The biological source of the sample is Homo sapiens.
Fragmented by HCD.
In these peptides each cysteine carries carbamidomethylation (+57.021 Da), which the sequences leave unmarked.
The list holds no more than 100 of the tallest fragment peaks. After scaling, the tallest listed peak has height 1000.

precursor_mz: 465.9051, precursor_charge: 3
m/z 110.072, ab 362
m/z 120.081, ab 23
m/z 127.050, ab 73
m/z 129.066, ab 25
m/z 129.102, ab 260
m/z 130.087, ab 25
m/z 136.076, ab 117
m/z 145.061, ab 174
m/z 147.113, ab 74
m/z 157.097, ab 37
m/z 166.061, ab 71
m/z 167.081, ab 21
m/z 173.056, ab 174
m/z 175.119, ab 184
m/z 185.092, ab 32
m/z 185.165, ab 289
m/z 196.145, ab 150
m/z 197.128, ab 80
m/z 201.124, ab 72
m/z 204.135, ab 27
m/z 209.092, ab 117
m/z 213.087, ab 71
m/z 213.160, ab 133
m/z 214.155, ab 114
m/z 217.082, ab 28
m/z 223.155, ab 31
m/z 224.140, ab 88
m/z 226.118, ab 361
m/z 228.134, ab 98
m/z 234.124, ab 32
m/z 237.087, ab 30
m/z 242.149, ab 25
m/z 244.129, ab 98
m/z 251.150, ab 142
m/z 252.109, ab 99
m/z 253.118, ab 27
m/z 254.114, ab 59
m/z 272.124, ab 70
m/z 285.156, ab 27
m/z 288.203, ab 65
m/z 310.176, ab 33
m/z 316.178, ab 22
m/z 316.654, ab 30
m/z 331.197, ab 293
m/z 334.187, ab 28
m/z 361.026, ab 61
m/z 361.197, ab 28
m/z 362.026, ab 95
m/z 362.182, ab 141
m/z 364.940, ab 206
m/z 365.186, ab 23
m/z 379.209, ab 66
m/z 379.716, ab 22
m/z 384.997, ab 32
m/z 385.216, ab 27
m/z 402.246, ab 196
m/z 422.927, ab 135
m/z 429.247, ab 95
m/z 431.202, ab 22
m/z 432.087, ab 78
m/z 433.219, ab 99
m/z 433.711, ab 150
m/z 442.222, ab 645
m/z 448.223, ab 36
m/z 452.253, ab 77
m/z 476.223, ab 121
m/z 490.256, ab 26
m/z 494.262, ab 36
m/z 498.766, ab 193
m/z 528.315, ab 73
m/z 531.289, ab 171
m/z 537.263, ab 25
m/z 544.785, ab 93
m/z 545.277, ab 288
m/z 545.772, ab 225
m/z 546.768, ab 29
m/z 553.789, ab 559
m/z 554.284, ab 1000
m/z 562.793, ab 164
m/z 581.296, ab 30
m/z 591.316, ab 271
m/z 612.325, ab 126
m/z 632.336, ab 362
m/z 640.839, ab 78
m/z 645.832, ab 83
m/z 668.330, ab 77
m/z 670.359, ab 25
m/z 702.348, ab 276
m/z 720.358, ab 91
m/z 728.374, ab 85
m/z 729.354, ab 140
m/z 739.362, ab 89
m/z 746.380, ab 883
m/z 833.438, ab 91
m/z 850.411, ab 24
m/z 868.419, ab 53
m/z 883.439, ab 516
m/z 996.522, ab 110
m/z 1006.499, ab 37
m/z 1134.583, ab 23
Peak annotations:
* 175.119 = y(1)+
* 288.203 = y(2)+
* 402.246 = y(3)+
* 531.289 = y(4)+
* 632.336 = y(5)+
* 746.380 = y(6)+
* 883.439 = y(7)+
* 442.222 = y(7)++
* 996.522 = y(8)+
* 498.766 = y(8)++
* 562.793 = y(9)++
* 612.325 = y(10)++
* 640.839 = y(11)++
* 173.056 = b(2)+
* 272.124 = b(3)+
* 385.216 = y(3)-NH3+
* 728.374 = y(6)-H2O+
* 729.354 = y(6)-NH3+
* 433.711 = y(7)-NH3++
* 490.256 = y(8)-NH3++
* 553.789 = y(9)-H2O++
* 554.284 = y(9)-NH3++
* 254.114 = b(3)-H2O+
* 145.061 = a(2)+
* 244.129 = a(3)+
* 129.102 = GV-CO internal
* 157.097 = GV internal
* 214.155 = QI-CO internal
* 223.155 = IH-CO internal
* 228.134 = VQ internal
* 242.149 = QI internal
* 251.150 = IH internal
* 252.109 = HN internal
* 285.156 = GVQ internal
* 379.209 = QIH internal
* 110.072 = immonium H
Sequence: DGVQIHNTENIR
Match probability: 99%
Elemental formula: C57H94N20O21 | Calculated mass: 1394.6902 Da | Explained intensity: 57% | Bonds covered: 11 of 11 | Order not shown by the fragments: none